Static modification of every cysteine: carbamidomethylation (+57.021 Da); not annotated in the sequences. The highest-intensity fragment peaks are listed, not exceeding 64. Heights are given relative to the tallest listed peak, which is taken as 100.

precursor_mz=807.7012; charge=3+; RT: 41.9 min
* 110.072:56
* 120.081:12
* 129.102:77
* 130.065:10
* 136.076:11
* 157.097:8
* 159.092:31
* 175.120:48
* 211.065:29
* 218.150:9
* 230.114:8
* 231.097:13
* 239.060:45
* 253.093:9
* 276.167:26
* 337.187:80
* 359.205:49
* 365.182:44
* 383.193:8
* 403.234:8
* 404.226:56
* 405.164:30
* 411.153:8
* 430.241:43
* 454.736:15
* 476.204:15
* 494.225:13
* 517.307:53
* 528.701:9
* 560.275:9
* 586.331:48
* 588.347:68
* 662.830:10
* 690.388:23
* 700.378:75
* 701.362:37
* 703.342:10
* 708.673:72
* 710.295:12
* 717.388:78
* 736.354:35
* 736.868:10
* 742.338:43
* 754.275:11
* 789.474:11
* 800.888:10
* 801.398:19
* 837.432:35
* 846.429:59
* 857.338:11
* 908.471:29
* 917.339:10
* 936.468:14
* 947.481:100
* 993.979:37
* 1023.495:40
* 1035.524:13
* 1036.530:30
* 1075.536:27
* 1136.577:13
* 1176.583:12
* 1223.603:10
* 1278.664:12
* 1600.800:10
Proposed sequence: EPGVEDTEWSNTQTEEAIQTR isolated at M+1 0.90
Mods: none; Elemental formula: C100H154N28O42; Protein: Serine/threonine-protein kinase VRK1 (VRK1, Q99986); Residues: 367-387; Organism: Homo sapiens; Neutral mass: 2420.082 Da (M+1 peak)
Assigned peaks: 159.092 [W immonium] | 175.120 [y1] | 276.167 [y2] | 365.182 [b4-18] | 383.193 [b4] | 404.226 [y3] | 494.225 [b5-18] | 517.307 [y4] | 588.347 [y5] | 710.295 [b7-18] | 717.388 [y6] | 846.429 [y7] | 947.481 [y8] | 1075.536 [y9] | 1176.583 [y10]

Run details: Species of origin: Homo sapiens. The protease here was trypsin. MS2 fragmentation method: HCD.